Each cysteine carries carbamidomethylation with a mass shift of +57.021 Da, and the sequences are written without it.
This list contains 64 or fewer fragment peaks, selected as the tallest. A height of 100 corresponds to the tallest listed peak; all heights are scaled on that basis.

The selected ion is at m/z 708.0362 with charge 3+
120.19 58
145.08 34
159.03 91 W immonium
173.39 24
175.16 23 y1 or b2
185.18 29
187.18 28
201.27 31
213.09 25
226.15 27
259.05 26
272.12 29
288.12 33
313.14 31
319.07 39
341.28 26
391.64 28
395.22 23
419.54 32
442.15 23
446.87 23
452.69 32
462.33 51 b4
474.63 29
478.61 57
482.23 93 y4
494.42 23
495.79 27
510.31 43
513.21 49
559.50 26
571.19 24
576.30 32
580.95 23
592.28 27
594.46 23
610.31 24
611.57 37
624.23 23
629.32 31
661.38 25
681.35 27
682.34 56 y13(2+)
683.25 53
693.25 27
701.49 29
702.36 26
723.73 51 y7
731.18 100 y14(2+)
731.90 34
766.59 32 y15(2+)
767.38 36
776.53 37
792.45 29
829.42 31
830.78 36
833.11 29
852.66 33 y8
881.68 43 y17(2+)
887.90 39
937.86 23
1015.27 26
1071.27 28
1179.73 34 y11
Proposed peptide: SSWTEAPIAEVVEGALAVHR
Reliability: very high, 99%
Modified residues: none; Calculated monoisotopic mass: 2121.0855 Da; Precursor mass error: +0.6 ppm; Intensity explained: 27%; Bond coverage: 9 of 19; Measured neutral mass: 2121.087 Da; Residues whose order the peaks leave open: S1-W3, I8-A9, E10-V12, G14-L16, A17-R20

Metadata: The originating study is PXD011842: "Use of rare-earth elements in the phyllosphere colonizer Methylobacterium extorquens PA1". The biological material was derived from Methylorubrum extorquens PA1. Sample conditions: strain: PA1; material: bacterial cells. Peptides were produced with trypsin as the protease. MS instrument: Orbitrap Fusion | fragmentation: HCD. MS2 resolution: low (0.5 m/z tolerance).